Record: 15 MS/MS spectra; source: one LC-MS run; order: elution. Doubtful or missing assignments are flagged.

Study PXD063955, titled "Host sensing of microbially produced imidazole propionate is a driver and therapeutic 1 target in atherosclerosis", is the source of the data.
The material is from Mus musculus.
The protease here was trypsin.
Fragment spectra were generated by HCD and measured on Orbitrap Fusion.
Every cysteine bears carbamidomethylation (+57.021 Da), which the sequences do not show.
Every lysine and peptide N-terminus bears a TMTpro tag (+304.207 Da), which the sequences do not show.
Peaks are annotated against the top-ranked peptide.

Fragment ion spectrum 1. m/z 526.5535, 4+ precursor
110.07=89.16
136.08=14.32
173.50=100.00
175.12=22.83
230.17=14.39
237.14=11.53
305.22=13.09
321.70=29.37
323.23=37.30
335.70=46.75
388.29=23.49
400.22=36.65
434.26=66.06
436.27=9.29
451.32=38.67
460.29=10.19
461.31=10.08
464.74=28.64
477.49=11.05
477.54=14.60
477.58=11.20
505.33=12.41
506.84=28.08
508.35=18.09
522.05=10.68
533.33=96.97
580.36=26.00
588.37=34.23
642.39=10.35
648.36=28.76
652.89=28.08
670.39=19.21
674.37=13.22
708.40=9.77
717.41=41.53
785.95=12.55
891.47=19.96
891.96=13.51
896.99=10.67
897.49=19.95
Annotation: 451.32: y(1) +K, 580.36: y(2) +E, 506.84: y(3)(2+) +K, 588.37: y(4)(2+) +Y, 652.89: y(5)(2+) +E, 717.41: y(6)(2+) +E, 785.95: y(7)(2+) +H, 434.26: b(1) +E, 533.33: b(2) +V, 670.39: b(3) +H, 335.70: b(3)(2+), 400.22: b(4)(2+) +E, 464.74: b(5)(2+) +E, 505.33: a(2), 642.39: a(3), 522.05: p-H2O(4+), 237.14: int VH, 110.07: H immonium, 136.08: Y immonium, 305.22: whole tag
Putative peptide: EVHEEYKEK
Reliability: confident, 99%
Intensity explained: 61%

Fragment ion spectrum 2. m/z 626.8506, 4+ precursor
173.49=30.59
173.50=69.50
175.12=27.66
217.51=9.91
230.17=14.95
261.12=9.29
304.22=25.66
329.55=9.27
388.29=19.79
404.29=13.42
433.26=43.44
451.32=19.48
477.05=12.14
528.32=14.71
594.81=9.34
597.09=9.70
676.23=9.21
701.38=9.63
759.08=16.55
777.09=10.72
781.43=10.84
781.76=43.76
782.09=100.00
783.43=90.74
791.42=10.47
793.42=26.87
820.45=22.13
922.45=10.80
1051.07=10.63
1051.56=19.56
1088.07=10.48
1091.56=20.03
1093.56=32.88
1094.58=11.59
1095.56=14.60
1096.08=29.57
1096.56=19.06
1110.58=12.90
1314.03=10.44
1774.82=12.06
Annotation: 175.12: y(1) +R, 304.22: y(2)(2+) +K, 433.26: y(4)(2+) +EE, 528.32: y(8)(3+), 1051.07: y(12)(2+), 404.29: b(1) +V, 793.42: b(4) +MEE, 922.45: b(5) +E, 820.45: b(9)(2+)
Putative peptide: VMEEEGLKDEEKR
Reliability: confident, 98%
Intensity explained: 22%

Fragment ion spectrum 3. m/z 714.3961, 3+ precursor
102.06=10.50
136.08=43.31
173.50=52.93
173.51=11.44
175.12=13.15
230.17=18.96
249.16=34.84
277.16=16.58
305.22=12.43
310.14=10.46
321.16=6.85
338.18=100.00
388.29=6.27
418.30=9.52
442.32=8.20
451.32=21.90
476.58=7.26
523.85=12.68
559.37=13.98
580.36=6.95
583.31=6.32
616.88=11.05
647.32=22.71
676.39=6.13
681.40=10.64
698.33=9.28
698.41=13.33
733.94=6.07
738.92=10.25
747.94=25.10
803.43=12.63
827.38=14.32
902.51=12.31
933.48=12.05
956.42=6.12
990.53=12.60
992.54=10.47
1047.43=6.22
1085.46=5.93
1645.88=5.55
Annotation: 175.12: y(1) +R, 338.18: y(2) +Y, 647.32: y(5) +PPD, 418.30: b(1) +L, 698.41: b(7)(2+), 747.94: b(8)(2+) +V, 902.51: b(11)(2+) +PPD, 321.16: y(2)-NH3, 310.14: int PPD, 102.06: E immonium, 136.08: Y immonium, 305.22: whole tag
Putative peptide: LGEKEETVPPDYR
Reliability: fairly confident, 90%
Intensity explained: 44%

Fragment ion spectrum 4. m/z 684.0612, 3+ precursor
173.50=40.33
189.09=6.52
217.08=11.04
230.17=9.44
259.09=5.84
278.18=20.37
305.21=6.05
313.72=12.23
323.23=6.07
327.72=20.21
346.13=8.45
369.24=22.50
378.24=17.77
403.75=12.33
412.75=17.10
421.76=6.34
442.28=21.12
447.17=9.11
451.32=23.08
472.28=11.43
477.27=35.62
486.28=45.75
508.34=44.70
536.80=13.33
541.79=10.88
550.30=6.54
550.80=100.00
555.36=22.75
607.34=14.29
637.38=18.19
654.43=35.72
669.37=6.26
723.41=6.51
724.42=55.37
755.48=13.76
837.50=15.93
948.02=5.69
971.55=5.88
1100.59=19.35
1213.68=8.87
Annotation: 451.32: y(1) +K, 508.34: y(2) +G, 637.38: y(3) +E, 724.42: y(4) +S, 837.50: y(5) +I, 442.28: b(1) +H, 555.36: b(2) +L, 278.18: b(2)(2+), 654.43: b(3) +V, 327.72: b(3)(2+), 755.48: b(4) +T, 378.24: b(4)(2+), 421.76: b(5)(2+) +S, 971.55: b(6) +E, 486.28: b(6)(2+), 1100.59: b(7) +E, 550.80: b(7)(2+), 1213.68: b(8) +L, 607.34: b(8)(2+), 369.24: b(4)-H2O(2+), 412.75: b(5)-H2O(2+), 477.27: b(6)-H2O(2+), 541.79: b(7)-H2O(2+), 189.09: int TS, 217.08: int SE, 259.09: int EE, 346.13: int SEE, 447.17: int TSEE, 305.21: whole tag
Putative peptide: HLVTSEELISEGK
Reliability: confident, 99%
Intensity explained: 83%

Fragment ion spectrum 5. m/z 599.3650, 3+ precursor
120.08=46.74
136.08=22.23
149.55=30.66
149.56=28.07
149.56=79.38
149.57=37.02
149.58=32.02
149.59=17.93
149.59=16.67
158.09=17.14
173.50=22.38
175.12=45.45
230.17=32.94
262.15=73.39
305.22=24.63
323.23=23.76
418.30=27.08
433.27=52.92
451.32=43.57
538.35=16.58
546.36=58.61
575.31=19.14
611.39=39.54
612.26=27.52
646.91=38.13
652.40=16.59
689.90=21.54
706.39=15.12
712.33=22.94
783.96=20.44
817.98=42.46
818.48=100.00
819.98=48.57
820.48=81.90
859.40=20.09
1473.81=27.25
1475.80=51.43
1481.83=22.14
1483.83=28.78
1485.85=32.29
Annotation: 175.12: y(1) +R, 262.15: y(2) +S, 575.31: y(5) +AIE, 689.90: y(9)(2+), 418.30: b(1) +I, 611.39: b(5)(2+), 646.91: b(6)(2+) +A, 158.09: y(1)-NH3, 538.35: b(4)-NH3(2+), 305.22: whole tag
Putative peptide: IKELEAIESR
Reliability: confident, 99%
Intensity explained: 23%

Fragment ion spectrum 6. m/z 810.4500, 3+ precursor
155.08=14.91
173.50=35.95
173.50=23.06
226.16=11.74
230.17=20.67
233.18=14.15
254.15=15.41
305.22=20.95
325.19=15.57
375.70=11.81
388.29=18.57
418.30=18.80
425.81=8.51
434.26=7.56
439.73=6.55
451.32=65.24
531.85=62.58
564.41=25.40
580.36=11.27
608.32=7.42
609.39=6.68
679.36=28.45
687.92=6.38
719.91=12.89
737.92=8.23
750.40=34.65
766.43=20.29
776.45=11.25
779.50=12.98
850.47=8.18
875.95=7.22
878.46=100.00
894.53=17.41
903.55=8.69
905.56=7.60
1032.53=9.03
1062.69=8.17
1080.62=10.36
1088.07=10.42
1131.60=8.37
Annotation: 451.32: y(1) +K, 564.41: y(2) +I, 779.50: y(4) +NT, 894.53: y(5) +D, 1080.62: y(7) +SV, 434.26: b(1) +E, 608.32: b(3) +SS, 679.36: b(4) +A, 750.40: b(5) +A, 878.46: b(6) +Q, 1032.53: b(8) +PG, 1131.60: b(9) +V, 850.47: a(6), 155.08: int PG, 254.15: int PGV, 325.19: int PGVA, 305.22: whole tag
Putative peptide: ESSAAQPGVAFSVDNTIK
Reliability: fairly confident, 90%
Intensity explained: 53%

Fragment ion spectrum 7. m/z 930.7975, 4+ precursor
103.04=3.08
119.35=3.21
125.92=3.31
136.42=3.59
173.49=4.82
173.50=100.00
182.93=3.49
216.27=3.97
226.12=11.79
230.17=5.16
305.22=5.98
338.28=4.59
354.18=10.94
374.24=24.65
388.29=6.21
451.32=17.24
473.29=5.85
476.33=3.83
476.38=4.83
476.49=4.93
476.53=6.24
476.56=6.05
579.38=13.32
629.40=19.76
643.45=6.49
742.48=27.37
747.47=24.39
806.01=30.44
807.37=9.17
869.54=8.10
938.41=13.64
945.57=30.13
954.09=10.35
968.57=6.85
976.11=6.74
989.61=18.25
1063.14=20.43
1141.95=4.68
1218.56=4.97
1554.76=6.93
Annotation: 451.32: y(1) +K, 579.38: y(2) +Q, 747.47: y(4) +PA, 374.24: y(4)(2+), 945.57: y(6) +PT, 473.29: y(6)(2+), 629.40: b(4), 742.48: b(5) +L, 968.57: b(7) +PE, 806.01: b(10)(2+) +PLK, 954.09: b(13)(2+) +PQA, 989.61: b(14)(2+) +A, 1063.14: b(15)(2+) +F, 226.12: int PQ, 354.18: int PQQ, 643.45: int PLK, 869.54: int PEPLK, 305.22: whole tag
Putative peptide: GPAVLPEPLKPQAAFPQQPSLPTPAQK
Reliability: fairly confident, 90%
Intensity explained: 58%

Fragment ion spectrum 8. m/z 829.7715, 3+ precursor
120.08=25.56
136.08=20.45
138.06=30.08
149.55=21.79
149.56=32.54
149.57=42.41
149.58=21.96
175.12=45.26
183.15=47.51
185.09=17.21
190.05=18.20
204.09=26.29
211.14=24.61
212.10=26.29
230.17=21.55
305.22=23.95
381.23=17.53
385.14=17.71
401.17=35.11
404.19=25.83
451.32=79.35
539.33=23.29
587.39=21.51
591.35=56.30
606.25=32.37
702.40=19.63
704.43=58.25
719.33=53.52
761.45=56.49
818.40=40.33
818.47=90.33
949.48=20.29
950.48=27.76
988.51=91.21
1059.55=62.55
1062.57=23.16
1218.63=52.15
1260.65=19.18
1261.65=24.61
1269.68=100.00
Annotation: 175.12: y(1) +R, 404.19: y(3) +ND, 606.25: y(5) +SD, 719.33: y(6) +L, 818.40: y(7) +V, 988.51: y(9) +GL, 1059.55: y(10) +A, 1269.68: y(12) +PL, 591.35: b(4), 704.43: b(5) +L, 761.45: b(6) +G, 818.47: b(7) +G, 1218.63: b(11), 183.15: int PL-CO, 185.09: int PS, 211.14: int PL, 212.10: int GGP, 401.17: int PSTD, 305.22: whole tag
Putative peptide: GAGTLGGPSTDPLAGLVLSDNDR
Reliability: confident, 99%
Intensity explained: 63%

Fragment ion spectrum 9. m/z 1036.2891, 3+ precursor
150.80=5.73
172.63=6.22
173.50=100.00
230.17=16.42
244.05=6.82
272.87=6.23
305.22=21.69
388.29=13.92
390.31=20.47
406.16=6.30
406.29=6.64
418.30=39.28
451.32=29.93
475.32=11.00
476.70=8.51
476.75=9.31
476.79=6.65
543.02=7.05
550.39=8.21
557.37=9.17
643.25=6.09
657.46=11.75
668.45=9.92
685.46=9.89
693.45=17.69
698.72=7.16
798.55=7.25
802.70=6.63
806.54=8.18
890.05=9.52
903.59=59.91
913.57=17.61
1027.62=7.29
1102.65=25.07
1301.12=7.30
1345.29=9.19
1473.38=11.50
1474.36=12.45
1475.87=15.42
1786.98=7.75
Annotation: 451.32: y(1) +K, 693.45: y(3) +LE, 806.54: y(4) +I, 903.59: y(5) +P, 668.45: y(6)(2+) +K, 890.05: y(10)(2+), 1345.29: y(19)(2+), 418.30: b(1) +I, 475.32: b(2) +G, 685.46: b(4) +PI, 798.55: b(5) +L, 913.57: b(6) +D, 1027.62: b(7) +N, 1102.65: b(15)(2+), 390.31: a(1), 657.46: a(4), 305.22: whole tag
Putative peptide: IGPILDNSTLQSEVKPILEK
Reliability: confident, 99%
Intensity explained: 52%

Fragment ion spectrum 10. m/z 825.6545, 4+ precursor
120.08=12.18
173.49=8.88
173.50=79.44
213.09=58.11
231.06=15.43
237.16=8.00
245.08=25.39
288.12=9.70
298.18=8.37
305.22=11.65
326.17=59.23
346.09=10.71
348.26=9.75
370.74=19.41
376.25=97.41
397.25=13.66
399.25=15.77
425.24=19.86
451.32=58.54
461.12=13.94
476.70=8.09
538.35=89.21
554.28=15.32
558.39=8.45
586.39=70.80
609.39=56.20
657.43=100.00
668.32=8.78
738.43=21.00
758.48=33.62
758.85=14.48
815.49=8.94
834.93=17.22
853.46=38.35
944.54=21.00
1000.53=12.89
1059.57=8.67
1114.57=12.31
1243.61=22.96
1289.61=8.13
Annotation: 451.32: y(1) +K, 538.35: y(2) +S, 609.39: y(3) +A, 738.43: y(4) +E, 853.46: y(5) +D, 1000.53: y(6) +F, 1114.57: y(7) +N, 1243.61: y(8) +E, 376.25: b(1) +A, 586.39: b(3) +PL, 657.43: b(4) +A, 758.48: b(5) +T, 815.49: b(6) +G, 944.54: b(7) +E, 1059.57: b(8) +D, 1289.61: b(10) +DD, 348.26: a(1), 558.39: a(3), 213.09: int PD, 231.06: int DD, 245.08: int ED, 288.12: int TGE, 326.17: int EVP, 346.09: int DDD, 425.24: int VPDL, 461.12: int DDDD, 554.28: int PDLVE, 668.32: int PDLVEN, 120.08: F immonium, 305.22: whole tag
Putative peptide: APLATGEDDDDEVPDLVENFDEASK
Reliability: confident, 99%
Intensity explained: 83%

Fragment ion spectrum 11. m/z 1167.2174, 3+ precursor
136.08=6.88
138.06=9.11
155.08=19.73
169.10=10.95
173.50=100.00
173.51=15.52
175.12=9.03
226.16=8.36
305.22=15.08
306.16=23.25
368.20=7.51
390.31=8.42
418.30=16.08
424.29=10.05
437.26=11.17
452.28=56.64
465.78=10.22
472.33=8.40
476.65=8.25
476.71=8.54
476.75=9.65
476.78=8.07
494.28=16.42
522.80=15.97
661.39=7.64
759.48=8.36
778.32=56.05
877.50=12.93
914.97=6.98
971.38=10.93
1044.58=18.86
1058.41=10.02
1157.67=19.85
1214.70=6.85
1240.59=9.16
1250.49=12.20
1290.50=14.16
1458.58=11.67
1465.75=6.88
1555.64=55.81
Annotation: 175.12: y(1) +R, 306.16: y(2) +M, 971.38: y(9), 1058.41: y(10) +S, 1290.50: y(12) +TM, 1458.58: y(14) +PA, 1555.64: y(15) +P, 778.32: y(15)(2+), 452.28: b(1) +F, 759.48: b(4) +PPL, 1044.58: b(9), 1157.67: b(10) +I, 1214.70: b(11) +G, 424.29: a(1), 155.08: int PG, 169.10: int PA, 368.20: int NPGV, 136.08: Y immonium, 305.22: whole tag
Putative peptide: FPPLGGGGGIGYEANPGVPPATMSGSMMGSDMR
Reliability: fairly confident, 90%
Intensity explained: 55%

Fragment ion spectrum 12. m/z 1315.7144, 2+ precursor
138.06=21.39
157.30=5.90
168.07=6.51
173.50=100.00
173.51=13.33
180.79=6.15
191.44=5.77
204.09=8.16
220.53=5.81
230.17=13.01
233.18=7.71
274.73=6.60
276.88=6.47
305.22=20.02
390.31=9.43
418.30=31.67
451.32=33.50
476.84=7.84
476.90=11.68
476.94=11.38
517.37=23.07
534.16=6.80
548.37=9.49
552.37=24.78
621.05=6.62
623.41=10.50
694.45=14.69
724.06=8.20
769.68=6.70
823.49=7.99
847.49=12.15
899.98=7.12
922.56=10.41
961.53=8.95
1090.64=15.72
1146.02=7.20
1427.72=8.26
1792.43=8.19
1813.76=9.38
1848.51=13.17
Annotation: 451.32: y(1) +K, 552.37: y(2) +T, 623.41: y(3) +A, 694.45: y(4) +A, 823.49: y(5) +E, 922.56: y(6) +V, 1090.64: y(8) +PA, 418.30: b(1) +L, 517.37: b(2) +V, 847.49: b(5) +SQD, 961.53: b(6) +N, 1427.72: b(10), 390.31: a(1), 305.22: whole tag
Putative peptide: LVSQDNFGFDLPAVEAATK
Reliability: confident, 99%
Intensity explained: 42%

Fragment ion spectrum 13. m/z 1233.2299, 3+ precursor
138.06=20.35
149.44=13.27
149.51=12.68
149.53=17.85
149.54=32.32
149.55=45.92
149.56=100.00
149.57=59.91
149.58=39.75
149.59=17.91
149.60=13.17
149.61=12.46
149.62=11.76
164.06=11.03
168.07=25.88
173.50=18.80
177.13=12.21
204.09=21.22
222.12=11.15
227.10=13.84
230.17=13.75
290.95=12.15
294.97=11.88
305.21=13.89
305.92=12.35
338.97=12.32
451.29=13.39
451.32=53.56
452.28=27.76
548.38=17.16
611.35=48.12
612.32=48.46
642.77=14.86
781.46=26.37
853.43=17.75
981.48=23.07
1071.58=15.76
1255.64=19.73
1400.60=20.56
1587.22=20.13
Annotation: 451.32: y(1) +K, 611.35: y(2) +C, 781.46: y(4) +AV, 1255.64: y(8), 452.28: b(1) +F, 612.32: b(2) +C, 853.43: b(5) +PGS, 981.48: b(6) +Q, 1400.60: b(9) +CCV, 305.21: whole tag
Putative peptide: FCPGSQCCVEDGPESIDSIIDMDAVCK
Reliability: fairly confident, 90%
Intensity explained: 31%

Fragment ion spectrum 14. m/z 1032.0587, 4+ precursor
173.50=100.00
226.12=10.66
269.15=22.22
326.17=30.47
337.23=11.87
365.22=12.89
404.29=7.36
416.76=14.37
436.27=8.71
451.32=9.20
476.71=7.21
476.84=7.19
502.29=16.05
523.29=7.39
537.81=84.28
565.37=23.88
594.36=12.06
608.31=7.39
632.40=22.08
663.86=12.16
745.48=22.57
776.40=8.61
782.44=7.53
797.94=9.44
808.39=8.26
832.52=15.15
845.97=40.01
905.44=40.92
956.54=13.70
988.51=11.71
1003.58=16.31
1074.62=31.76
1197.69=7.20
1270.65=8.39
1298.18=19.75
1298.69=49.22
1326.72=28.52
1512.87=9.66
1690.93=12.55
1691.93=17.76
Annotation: 988.51: y(9), 1326.72: y(12) +PQL, 663.86: y(12)(2+), 1690.93: y(16), 845.97: y(16)(2+), 1298.18: y(26)(2+), 404.29: b(1) +V, 632.40: b(3) +LD, 745.48: b(4) +L, 832.52: b(5) +S, 1003.58: b(7) +GN, 1074.62: b(8) +A, 1512.87: b(12)-H2O, 226.12: int GPA, 365.22: int LPPG, 1298.69: y(26)(2+) iso1, 1691.93: y(16) iso1
Putative peptide: VLDLSGNALETLPPGEGLGPAEPPGLPQLQSLNLSGNR
Reliability: fairly confident, 90%
Intensity explained: 42%

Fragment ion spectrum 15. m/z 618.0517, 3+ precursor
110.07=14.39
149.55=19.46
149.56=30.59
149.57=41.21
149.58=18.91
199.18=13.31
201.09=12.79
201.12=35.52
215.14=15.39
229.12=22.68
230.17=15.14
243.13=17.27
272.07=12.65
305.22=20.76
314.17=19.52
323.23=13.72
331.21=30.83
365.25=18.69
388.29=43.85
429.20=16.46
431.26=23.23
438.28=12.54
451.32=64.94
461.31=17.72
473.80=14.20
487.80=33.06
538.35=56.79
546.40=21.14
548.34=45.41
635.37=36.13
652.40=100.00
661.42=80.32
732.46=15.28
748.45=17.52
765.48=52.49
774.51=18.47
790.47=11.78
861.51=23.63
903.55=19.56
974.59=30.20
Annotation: 548.34: b(2) +SR, 661.42: b(3) +L, 331.21: b(3)(2+), 790.47: b(4) +E, 903.55: b(5) +L, 732.46: b(7)(2+) +QK
Putative peptide: SRLELQKDVR
Reliability: leaning, 70%